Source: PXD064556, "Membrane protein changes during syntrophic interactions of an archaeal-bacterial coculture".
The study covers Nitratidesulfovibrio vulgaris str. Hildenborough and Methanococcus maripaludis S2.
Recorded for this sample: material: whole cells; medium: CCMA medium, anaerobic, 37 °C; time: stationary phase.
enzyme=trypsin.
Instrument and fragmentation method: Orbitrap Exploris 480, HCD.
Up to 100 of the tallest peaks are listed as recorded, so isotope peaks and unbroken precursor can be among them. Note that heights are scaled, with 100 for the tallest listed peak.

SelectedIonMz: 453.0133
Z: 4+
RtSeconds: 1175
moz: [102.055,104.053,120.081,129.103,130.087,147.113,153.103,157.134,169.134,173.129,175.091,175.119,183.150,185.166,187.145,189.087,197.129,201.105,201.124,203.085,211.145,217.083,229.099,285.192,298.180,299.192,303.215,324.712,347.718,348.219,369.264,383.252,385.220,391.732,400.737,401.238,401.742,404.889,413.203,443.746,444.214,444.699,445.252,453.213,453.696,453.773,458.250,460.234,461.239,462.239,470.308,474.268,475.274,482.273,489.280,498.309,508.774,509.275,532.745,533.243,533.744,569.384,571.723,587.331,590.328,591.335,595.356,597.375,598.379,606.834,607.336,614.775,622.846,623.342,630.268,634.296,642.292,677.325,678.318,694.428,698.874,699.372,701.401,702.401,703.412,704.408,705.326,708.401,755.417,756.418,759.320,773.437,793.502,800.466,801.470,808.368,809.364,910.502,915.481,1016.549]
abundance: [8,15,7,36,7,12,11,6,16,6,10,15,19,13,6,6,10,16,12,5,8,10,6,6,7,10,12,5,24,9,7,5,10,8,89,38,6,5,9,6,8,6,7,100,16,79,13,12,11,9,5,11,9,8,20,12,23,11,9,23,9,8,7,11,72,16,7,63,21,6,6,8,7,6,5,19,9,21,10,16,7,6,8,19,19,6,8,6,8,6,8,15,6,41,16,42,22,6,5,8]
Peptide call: VIRVEPVTDPITGEKR
Conf.: almost certain, 99%
Monoisotopic mass: 1808.0156 Da | Mass error: +4.7 ppm | Matched intensity: 42%
Ions assigned: 102.06 is imm. E | 175.12 is y1 | 185.17 is a2 | 299.19 is b5++ | 303.22 is y2 | 347.72 is b6++ | 348.22 is b6++ 13C | 369.26 is b3 | 385.22 is RVE internal | 391.73 is y7-H2O++ | 400.74 is y7++ | 401.24 is y7++ 13C | 401.74 is y7++ 13C2 | 404.89 is y11+++ | 413.20 is PVTD internal | 458.25 is y8++ | 482.27 is RVEP internal | 489.28 is y4 | 498.31 is IRVE internal | 508.77 is y9++ | 509.28 is y9++ 13C | 590.33 is y5 | 591.34 is y5 13C | 597.38 is b5 | 598.38 is b5 13C | 606.83 is y11++ | 607.34 is y11++ 13C | 623.34 is PVTDPI internal | 694.43 is b6 | 793.50 is b7 | 800.47 is y7 | 801.47 is y7 13C | 1016.55 is y9